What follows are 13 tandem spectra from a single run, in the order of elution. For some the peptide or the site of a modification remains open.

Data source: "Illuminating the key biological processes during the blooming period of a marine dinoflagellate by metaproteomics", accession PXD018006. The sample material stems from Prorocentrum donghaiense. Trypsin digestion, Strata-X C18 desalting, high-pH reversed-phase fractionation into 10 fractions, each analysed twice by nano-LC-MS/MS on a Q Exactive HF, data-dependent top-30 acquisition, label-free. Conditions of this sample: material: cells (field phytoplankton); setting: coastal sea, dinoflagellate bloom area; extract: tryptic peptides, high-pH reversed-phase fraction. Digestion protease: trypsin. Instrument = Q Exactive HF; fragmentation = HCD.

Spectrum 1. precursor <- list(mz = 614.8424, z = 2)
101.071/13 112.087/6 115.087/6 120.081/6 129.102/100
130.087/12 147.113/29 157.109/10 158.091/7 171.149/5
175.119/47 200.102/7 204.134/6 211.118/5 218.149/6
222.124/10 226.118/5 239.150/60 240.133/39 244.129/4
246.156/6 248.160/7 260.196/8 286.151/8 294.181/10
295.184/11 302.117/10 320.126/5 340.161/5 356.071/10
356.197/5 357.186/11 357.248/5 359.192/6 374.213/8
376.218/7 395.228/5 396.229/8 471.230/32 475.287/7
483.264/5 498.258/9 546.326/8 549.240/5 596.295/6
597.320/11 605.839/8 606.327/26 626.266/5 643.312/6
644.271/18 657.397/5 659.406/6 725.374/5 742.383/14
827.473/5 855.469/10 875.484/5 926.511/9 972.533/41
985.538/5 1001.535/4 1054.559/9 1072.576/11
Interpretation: RAQSEAVLAQR (99%)
Backbone bonds with an ion: 9 of 10 | Protein match: Protein CASP (PCOR1329_LOCUS60026, A0ABN9VTK5)
Ion assignments:
- 175.12: y1+ +R
- 374.21: y3+ +AQ
- 657.40: y6+ +AVL
- 1001.54: y9+ +QSE
- 1072.58: y10+ +A
- 356.20: b3+ +RAQ
- 643.31: b6+ +SEA
- 742.38: b7+ +V
- 855.47: b8+ +L
- 926.51: b9+ +A
- 1054.56: b10+ +Q
- 157.11: y1-H2O+
- 158.09: y1-NH3+
- 286.15: y2-NH3+
- 357.19: y3-NH3+
- 211.12: b2-NH3+
- 827.47: a8+
- 605.84: prec-H2O++
- 606.33: prec-NH3++
- 101.07: imm(Q)
- 112.09: imm(R-NH3)

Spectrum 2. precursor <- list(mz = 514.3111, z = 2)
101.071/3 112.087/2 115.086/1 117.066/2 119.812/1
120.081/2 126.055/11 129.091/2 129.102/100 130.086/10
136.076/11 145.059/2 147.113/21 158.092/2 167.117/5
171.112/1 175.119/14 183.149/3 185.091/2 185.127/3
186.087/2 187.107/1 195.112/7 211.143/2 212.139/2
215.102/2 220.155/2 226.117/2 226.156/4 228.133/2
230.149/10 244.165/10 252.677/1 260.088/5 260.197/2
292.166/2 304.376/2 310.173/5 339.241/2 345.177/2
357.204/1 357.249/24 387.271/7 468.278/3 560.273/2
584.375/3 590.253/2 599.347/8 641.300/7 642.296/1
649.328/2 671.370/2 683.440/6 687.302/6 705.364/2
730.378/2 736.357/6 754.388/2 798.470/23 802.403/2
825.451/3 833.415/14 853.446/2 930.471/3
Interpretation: TKDVVQPLK (99%)
Backbone bonds with an ion: 6 of 8
Ion assignments:
- 147.11: y1+ +K
- 260.20: y2+ +L
- 357.25: y3+ +P
- 584.38: y5+ +VQ
- 683.44: y6+ +V
- 798.47: y7+ +D
- 230.15: b2+ +TK
- 345.18: b3+ +D
- 671.37: b6+ +VVQ
- 129.10: y1-H2O+
- 130.09: y1-NH3+
- 339.24: y3-H2O+
- 468.28: y4-NH3+
- 212.14: b2-H2O+
- 101.07: imm(Q)
Probable co-eluting peptide: GGASRPDLVR/2 at m/z 514.29, with y1+ 175.12, b3+ 186.09, y3+ 387.27, y5+ 599.35, b7+ 641.30, b8+ 754.39, b9+ 853.45

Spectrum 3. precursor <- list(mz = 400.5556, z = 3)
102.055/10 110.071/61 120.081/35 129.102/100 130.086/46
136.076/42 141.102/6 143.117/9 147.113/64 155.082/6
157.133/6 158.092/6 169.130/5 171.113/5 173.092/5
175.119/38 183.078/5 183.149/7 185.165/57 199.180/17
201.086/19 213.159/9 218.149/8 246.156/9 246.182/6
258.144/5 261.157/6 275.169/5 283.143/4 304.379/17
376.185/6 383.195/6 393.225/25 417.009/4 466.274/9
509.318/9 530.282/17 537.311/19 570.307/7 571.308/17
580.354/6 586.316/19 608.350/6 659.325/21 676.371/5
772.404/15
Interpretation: KEAVIEHFAR (99%)
Backbone bonds with an ion: 7 of 9 | Protein match: Phosphonoacetaldehyde hydrolase (PCOR1329_LOCUS9757, A0ABN9Q8K8)
Ion assignments:
- 175.12: y1+ +R
- 246.16: y2+ +A
- 393.23: y3+ +F
- 530.28: y4+ +H
- 659.33: y5+ +E
- 772.40: y6+ +I
- 258.14: b2+ +KE
- 158.09: y1-NH3+
- 102.06: imm(E)
- 110.07: imm(H)
- 120.08: imm(F)

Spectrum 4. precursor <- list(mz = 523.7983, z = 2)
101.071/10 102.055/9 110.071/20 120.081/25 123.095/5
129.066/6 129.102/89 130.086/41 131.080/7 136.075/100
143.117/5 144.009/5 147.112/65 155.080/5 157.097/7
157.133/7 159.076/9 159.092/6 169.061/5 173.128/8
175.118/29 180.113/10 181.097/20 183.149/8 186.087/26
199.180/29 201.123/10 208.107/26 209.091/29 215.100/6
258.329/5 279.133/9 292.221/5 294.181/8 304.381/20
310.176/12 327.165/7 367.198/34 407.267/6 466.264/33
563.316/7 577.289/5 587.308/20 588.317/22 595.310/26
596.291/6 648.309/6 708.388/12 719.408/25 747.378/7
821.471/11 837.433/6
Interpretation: QPLIEVGYK (99%)
Backbone bonds with an ion: 7 of 8 | Protein match: PCI domain-containing protein (PCOR1329_LOCUS43059, A0ABN9TZS1)
Ion assignments:
- 147.11: y1+ +K
- 310.18: y2+ +Y
- 367.20: y3+ +G
- 466.26: y4+ +V
- 595.31: y5+ +E
- 708.39: y6+ +I
- 821.47: y7+ +L
- 129.10: y1-H2O+
- 130.09: y1-NH3+
- 577.29: y5-H2O+
- 208.11: b2-H2O+
- 209.09: b2-NH3+
- 563.32: b5-H2O+
- 719.41: b7-H2O+
- 101.07: a1+
- 157.10: internal-VG
- 102.06: imm(E)
- 136.08: imm(Y)

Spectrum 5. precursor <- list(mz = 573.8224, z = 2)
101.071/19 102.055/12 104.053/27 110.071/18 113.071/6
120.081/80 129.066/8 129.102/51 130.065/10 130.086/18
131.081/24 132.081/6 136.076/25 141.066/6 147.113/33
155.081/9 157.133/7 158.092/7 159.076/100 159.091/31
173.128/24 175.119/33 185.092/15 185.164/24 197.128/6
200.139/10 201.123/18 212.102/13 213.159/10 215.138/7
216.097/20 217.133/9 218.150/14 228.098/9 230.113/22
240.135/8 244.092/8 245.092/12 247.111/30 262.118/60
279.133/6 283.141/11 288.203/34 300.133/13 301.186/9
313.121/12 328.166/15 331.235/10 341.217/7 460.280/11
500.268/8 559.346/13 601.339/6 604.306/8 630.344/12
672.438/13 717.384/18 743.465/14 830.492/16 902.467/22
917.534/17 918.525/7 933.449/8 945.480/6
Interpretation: TGASSALVELAK (99%)
Backbone bonds with an ion: 10 of 11 | Protein match: Uncharacterized protein (PCOR1329_LOCUS36823, A0ABN9T960)
Ion assignments:
- 147.11: y1+ +K
- 218.15: y2+ +A
- 331.24: y3+ +L
- 460.28: y4+ +E
- 559.35: y5+ +V
- 672.44: y6+ +L
- 743.47: y7+ +A
- 830.49: y8+ +S
- 917.53: y9+ +S
- 159.08: b2+ +TG
- 230.11: b3+ +A
- 129.10: y1-H2O+
- 130.09: y1-NH3+
- 200.14: y2-H2O+
- 201.12: y2-NH3+
- 141.07: b2-H2O+
- 212.10: b3-H2O+
- 131.08: a2+
- 216.10: internal-GAS
- 102.06: imm(E)

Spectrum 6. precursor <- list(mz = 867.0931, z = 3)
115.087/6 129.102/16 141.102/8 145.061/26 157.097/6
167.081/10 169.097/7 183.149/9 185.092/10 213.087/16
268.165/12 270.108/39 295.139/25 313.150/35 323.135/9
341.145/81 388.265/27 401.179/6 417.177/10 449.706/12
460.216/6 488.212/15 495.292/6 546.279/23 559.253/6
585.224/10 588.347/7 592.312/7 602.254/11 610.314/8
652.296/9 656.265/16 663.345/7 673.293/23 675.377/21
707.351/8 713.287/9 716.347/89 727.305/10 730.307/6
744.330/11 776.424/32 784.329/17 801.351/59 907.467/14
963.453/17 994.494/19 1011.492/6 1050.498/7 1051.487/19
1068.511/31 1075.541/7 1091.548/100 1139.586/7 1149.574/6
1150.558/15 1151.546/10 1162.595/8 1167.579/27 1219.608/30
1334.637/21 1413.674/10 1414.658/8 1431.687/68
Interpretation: APGDFANAGPLGVPNGAPSM[+15.9949]TSAEARK (60%); or PAGDFANAGPLGVPNGAPSM[+15.9949]TSAEARK (30%)
Two adjacent residues could be the other way round.
Ion assignments (top candidate):
- 169.10: b2+ +AP
- 341.15: b4+ +GD
- 488.21: b5+ +F
- 559.25: b6+ +A
- 673.29: b7+ +N
- 744.33: b8+ +A
- 801.35: b9+ +G
- 1011.49: b11+ +PL
- 1068.51: b12+ +G
- 1167.58: b13+ +V
- 129.10: y1-H2O+
- 323.14: b4-H2O+
- 656.27: b7-NH3+
- 727.31: b8-NH3+
- 784.33: b9-NH3+
- 1050.50: b12-H2O+
- 1051.49: b12-NH3+
- 1149.57: b13-H2O+
- 1150.56: b13-NH3+
- 141.10: a2+
- 313.15: a4+
- 460.22: a5+
- 1139.59: a13+
- 268.17: internal-GPL
- 270.11: internal-PGD
- 417.18: internal-PGDF
- 602.25: internal-PGDFAN

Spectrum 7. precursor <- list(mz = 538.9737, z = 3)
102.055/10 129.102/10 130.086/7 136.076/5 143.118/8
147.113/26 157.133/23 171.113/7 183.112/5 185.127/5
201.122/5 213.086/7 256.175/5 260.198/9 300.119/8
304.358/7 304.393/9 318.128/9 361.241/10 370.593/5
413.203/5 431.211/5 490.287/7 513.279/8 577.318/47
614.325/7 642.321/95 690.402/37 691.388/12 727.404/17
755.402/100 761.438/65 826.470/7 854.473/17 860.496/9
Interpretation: VRQEELVAISETIK (99%)
Backbone bonds with an ion: 11 of 13 | Protein match: Uncharacterized protein (PCOR1329_LOCUS42600, A0ABN9TV18)
Ion assignments:
- 147.11: y1+ +K
- 260.20: y2+ +I
- 361.24: y3+ +T
- 490.29: y4+ +E
- 577.32: y5+ +S
- 690.40: y6+ +I
- 761.44: y7+ +A
- 860.50: y8+ +V
- 256.18: b2+ +VR
- 513.28: b4+ +QE
- 642.32: b5+ +E
- 755.40: b6+ +L
- 854.47: b7+ +V
- 129.10: y1-H2O+
- 130.09: y1-NH3+
- 614.33: a5+
- 727.40: a6+
- 143.12: internal-VA-CO
- 157.13: internal-AI-CO
- 171.11: internal-VA
- 183.11: internal-IS-H2O
- 185.13: internal-AI
- 201.12: internal-IS
- 300.12: internal-SET-H2O
- 318.13: internal-SET
- 431.21: internal-ISET
- 102.06: imm(E)

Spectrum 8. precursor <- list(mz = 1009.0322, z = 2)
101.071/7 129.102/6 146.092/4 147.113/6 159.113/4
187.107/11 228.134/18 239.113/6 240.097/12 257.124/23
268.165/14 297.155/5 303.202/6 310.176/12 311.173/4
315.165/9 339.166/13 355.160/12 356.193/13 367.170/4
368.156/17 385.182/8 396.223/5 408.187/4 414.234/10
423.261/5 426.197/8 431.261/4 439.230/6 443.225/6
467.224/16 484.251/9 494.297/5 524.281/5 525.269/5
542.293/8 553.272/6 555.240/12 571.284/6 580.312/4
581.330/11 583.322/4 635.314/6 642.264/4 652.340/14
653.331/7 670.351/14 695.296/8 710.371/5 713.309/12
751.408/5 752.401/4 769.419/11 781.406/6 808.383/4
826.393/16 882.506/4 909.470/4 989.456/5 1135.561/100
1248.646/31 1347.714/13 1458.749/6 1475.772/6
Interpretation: VSVQQQVIPEQAESAIYK (99%)
Backbone bonds with an ion: 14 of 17
Ion assignments:
- 147.11: y1+ +K
- 310.18: y2+ +Y
- 423.26: y3+ +I
- 494.30: y4+ +A
- 581.33: y5+ +S
- 710.37: y6+ +E
- 781.41: y7+ +A
- 909.47: y8+ +Q
- 1135.56: y10+ +PE
- 1248.65: y11+ +I
- 1347.71: y12+ +V
- 1475.77: y13+ +Q
- 187.11: b2+ +VS
- 414.23: b4+ +VQ
- 542.29: b5+ +Q
- 670.35: b6+ +Q
- 769.42: b7+ +V
- 882.51: b8+ +I
- 129.10: y1-H2O+
- 1458.75: y13-NH3+
- 268.17: b3-H2O+
- 396.22: b4-H2O+
- 524.28: b5-H2O+
- 525.27: b5-NH3+
- 652.34: b6-H2O+
- 751.41: b7-H2O+
- 159.11: a2+
- 228.13: internal-VQ
- 257.12: internal-QQ
- 297.16: internal-SVQ-H2O
- 315.17: internal-SVQ
- 355.16: internal-PEQ
- 356.19: internal-VQQ
- 385.18: internal-QQQ
- 426.20: internal-PEQA
- 443.23: internal-SVQQ
- 484.25: internal-VQQQ
- 555.24: internal-PEQAE
- 101.07: imm(Q)

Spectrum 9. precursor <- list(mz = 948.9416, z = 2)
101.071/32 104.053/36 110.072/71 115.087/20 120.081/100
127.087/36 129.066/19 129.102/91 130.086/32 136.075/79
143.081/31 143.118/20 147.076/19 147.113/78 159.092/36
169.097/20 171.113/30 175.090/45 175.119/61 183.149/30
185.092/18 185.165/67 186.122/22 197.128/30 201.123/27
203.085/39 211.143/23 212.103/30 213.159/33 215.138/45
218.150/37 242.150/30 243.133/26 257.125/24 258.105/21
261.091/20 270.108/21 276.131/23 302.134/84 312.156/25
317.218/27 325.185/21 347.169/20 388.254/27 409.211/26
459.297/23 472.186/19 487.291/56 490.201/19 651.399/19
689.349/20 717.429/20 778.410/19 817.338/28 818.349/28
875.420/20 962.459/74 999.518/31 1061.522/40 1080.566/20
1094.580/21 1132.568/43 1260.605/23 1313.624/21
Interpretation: AMESAFQAVSWDDAAVAK (99%)
Backbone bonds with an ion: 13 of 17 | Protein match: ATPTG10-like domain-containing protein (PCOR1329_LOCUS69107, A0ABN9WNQ5)
Ion assignments:
- 147.11: y1+ +K
- 218.15: y2+ +A
- 317.22: y3+ +V
- 388.25: y4+ +A
- 459.30: y5+ +A
- 689.35: y7+ +DD
- 875.42: y8+ +W
- 962.46: y9+ +S
- 1061.52: y10+ +V
- 1132.57: y11+ +A
- 1260.61: y12+ +Q
- 203.09: b2+ +AM
- 490.20: b5+ +ESA
- 129.10: y1-H2O+
- 130.09: y1-NH3+
- 201.12: y2-NH3+
- 472.19: b5-H2O+
- 818.35: b8-H2O+
- 175.09: a2+
- 242.15: internal-AAV
- 347.17: internal-AFQ
- 101.07: imm(Q)
- 104.05: imm(M)
- 120.08: imm(F)
- 159.09: imm(W)

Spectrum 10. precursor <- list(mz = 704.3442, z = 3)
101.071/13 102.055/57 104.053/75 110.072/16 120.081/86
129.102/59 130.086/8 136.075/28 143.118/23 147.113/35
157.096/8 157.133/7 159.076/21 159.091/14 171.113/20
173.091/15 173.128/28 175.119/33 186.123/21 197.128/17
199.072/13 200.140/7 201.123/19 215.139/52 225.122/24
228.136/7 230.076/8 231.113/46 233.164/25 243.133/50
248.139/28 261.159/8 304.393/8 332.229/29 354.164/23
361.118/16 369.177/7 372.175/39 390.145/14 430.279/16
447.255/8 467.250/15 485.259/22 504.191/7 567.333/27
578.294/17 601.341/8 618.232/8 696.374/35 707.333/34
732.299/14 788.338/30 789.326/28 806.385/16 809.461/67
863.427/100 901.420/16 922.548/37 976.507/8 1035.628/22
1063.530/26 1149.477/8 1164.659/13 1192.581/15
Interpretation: QFMDNLGLESIGVEMDGKK (99%)
Backbone bonds with an ion: 9 of 18 | Protein match: Dihydrolipoyl dehydrogenase (PCOR1329_LOCUS24523, A0ABN9RX77)
Ion assignments:
- 147.11: y1+ +K
- 332.23: y3+ +GK
- 447.26: y4+ +D
- 578.29: y5+ +M
- 707.33: y6+ +E
- 863.43: y8+ +GV
- 976.51: y9+ +I
- 1063.53: y10+ +S
- 1192.58: y11+ +E
- 129.10: y1-H2O+
- 130.09: y1-NH3+
- 390.15: b3-NH3+
- 504.19: b4-H2O+
- 618.23: b5-H2O+
- 732.30: b6-NH3+
- 788.34: b7-H2O+
- 789.33: b7-NH3+
- 901.42: b8-H2O+
- 101.07: a1+
- 248.14: a2+
- 361.12: internal-MDN
- 102.06: imm(E)
- 104.05: imm(M)
- 120.08: imm(F)

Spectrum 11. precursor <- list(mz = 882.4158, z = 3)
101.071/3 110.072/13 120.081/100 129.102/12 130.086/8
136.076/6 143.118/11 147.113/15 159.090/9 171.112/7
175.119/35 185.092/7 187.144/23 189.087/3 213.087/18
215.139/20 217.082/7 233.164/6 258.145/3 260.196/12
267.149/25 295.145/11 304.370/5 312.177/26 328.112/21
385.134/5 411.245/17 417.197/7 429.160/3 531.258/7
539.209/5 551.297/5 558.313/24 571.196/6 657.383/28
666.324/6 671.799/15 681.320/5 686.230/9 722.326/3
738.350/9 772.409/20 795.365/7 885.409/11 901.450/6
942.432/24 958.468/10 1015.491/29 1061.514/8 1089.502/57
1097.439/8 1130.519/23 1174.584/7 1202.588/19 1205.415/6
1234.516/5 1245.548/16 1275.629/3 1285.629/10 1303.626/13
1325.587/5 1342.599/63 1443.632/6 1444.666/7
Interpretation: FFEDKGFGFITPEDGGEDVFVHR (99%)
Backbone bonds with an ion: 12 of 22
Ion assignments:
- 175.12: y1+ +R
- 312.18: y2+ +H
- 411.25: y3+ +V
- 558.31: y4+ +F
- 657.38: y5+ +V
- 772.41: y6+ +D
- 901.45: y7+ +E
- 958.47: y8+ +G
- 1015.49: y9+ +G
- 1130.52: y10+ +D
- 295.15: b2+ +FF
- 539.21: b4+ +ED
- 267.15: a2+
- 187.14: internal-IT-CO
- 215.14: internal-IT
- 110.07: imm(H)
- 120.08: imm(F)

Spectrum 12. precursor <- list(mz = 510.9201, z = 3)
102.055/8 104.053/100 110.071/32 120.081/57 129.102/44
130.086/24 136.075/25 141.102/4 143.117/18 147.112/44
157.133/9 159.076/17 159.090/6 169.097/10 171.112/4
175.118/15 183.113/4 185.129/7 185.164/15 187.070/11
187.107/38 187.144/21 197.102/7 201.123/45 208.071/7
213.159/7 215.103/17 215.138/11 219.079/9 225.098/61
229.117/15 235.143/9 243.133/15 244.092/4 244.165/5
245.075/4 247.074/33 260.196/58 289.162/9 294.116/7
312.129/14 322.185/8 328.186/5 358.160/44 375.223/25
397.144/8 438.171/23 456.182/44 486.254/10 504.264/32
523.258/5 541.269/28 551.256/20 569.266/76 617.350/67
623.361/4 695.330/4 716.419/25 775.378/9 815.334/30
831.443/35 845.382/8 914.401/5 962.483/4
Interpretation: SHSSGIMDVLEDLK (99%)
Backbone bonds with an ion: 11 of 13 | Protein match: Uncharacterized protein (PCOR1329_LOCUS18429, A0ABN9RAF6)
Ion assignments:
- 147.11: y1+ +K
- 260.20: y2+ +L
- 375.22: y3+ +D
- 504.26: y4+ +E
- 617.35: y5+ +L
- 716.42: y6+ +V
- 831.44: y7+ +D
- 962.48: y8+ +M
- 225.10: b2+ +SH
- 312.13: b3+ +S
- 456.18: b5+ +SG
- 569.27: b6+ +I
- 815.33: b8+ +MD
- 914.40: b9+ +V
- 129.10: y1-H2O+
- 130.09: y1-NH3+
- 486.25: y4-H2O+
- 294.12: b3-H2O+
- 438.17: b5-H2O+
- 551.26: b6-H2O+
- 197.10: a2+
- 541.27: a6+
- 143.12: internal-GI-CO
- 171.11: internal-GI
- 185.16: internal-VL-CO
- 187.11: internal-DV-CO
- 201.12: internal-DL-CO
- 213.16: internal-VL
- 215.10: internal-DV
- 215.14: internal-LE-CO
- 219.08: internal-MD-CO
- 229.12: internal-DL
- 243.13: internal-LE
- 245.08: internal-ED
- 247.07: internal-MD
- 328.19: internal-DVL
- 358.16: internal-LED
- 102.06: imm(E)
- 104.05: imm(M)
- 110.07: imm(H)

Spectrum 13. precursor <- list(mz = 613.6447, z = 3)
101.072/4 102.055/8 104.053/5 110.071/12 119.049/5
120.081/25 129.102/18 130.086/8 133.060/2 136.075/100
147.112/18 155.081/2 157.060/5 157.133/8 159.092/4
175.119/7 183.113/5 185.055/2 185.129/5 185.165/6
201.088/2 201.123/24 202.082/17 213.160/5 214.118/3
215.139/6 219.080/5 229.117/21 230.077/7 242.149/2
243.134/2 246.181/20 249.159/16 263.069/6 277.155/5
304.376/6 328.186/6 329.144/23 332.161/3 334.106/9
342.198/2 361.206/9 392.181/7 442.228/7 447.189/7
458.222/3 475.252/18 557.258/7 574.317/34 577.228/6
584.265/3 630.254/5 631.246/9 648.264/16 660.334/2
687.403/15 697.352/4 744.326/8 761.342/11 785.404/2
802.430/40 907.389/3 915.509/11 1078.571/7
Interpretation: SNLDM[+15.9949]ALYIDIVNDVK (99%)
Backbone bonds with an ion: 12 of 15 | Protein match: Phosphoribulokinase (PCOR1329_LOCUS57374, A0ABN9VHB7)
Ion assignments:
- 147.11: y1+ +K
- 246.18: y2+ +V
- 361.21: y3+ +D
- 475.25: y4+ +N
- 574.32: y5+ +V
- 687.40: y6+ +I
- 802.43: y7+ +D
- 915.51: y8+ +I
- 1078.57: y9+ +Y
- 202.08: b2+ +SN
- 577.23: b5+ +LDM[+15.9949]
- 648.26: b6+ +A
- 761.34: b7+ +L
- 129.10: y1-H2O+
- 130.09: y1-NH3+
- 458.22: y4-NH3+
- 785.40: y7-NH3+
- 185.06: b2-NH3+
- 584.27: b6-CH4SO+
- 630.25: b6-H2O+
- 631.25: b6-NH3+
- 697.35: b7-CH4SO+
- 744.33: b7-NH3+
- 907.39: b8-NH3+
- 157.13: internal-AL-CO
- 185.13: internal-AL
- 185.17: internal-IV-CO
- 201.12: internal-LD-CO
- 213.16: internal-IV
- 214.12: internal-VN
- 219.08: internal-M[+15.9949]A
- 229.12: internal-LD
- 230.08: internal-ND
- 249.16: internal-LY-CO
- 263.07: internal-DM[+15.9949]
- 277.16: internal-LY
- 328.19: internal-DIV
- 329.14: internal-VND
- 332.16: internal-M[+15.9949]AL
- 334.11: internal-DM[+15.9949]A
- 342.20: internal-IDI
- 392.18: internal-YID
- 442.23: internal-DIVN
- 447.19: internal-LDM[+15.9949]A
- 104.05: imm(M)
- 136.08: imm(Y)